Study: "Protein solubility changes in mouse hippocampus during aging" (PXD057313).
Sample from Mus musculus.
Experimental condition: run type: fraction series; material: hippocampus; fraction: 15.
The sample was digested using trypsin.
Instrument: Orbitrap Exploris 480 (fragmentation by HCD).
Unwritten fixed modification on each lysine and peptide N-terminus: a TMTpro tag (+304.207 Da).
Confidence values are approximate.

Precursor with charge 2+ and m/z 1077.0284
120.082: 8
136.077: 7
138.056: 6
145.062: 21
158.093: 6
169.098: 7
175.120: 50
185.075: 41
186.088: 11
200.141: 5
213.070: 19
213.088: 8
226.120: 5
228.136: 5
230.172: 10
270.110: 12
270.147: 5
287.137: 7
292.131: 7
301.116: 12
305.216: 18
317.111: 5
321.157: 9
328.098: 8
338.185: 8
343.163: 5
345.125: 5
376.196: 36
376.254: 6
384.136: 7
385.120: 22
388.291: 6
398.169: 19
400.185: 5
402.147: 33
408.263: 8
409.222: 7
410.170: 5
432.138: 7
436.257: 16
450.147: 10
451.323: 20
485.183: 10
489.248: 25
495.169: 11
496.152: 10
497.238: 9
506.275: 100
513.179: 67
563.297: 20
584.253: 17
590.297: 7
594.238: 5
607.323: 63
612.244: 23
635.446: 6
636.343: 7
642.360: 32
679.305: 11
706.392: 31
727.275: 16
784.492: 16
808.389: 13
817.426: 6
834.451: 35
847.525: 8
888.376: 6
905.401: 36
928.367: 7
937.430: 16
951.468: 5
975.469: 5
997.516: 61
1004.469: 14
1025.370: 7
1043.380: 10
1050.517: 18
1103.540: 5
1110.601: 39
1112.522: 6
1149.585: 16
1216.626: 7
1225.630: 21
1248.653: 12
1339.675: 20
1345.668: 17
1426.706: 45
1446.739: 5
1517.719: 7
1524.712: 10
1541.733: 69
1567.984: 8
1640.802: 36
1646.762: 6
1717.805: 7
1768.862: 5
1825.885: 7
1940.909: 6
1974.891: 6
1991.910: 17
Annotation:
  175.120 y1 +R
  376.196 y3 +NS
  679.305 y6 +TSD
  905.401 y8 +PE
  1004.469 y9 +V
  1103.540 y10 +V
  1216.626 y11 +L
  1345.668 y12 +E
  1517.719 y14 +GD
  1646.762 y15 +E
  1717.805 y16 +A
  436.257 b1 +M
  636.343 b3 +AE
  808.389 b5 +GD
  937.430 b6 +E
  1050.517 b7 +L
  1149.585 b8 +V
  1248.653 b9 +V
  158.093 y1-NH3
  888.376 y8-NH3
  408.263 a1
  305.216 whole tag
Assignment: MAEGDELVVPETSDNSR
Match confidence: 99%
Could also be: none in contention
Intensity explained: 20% | Cleavages seen: 11 of 16 | Source protein: Serine/threonine-protein kinase MRCK alpha (Cdc42bpa, Q3UU96) | Protein positions: 1502-1518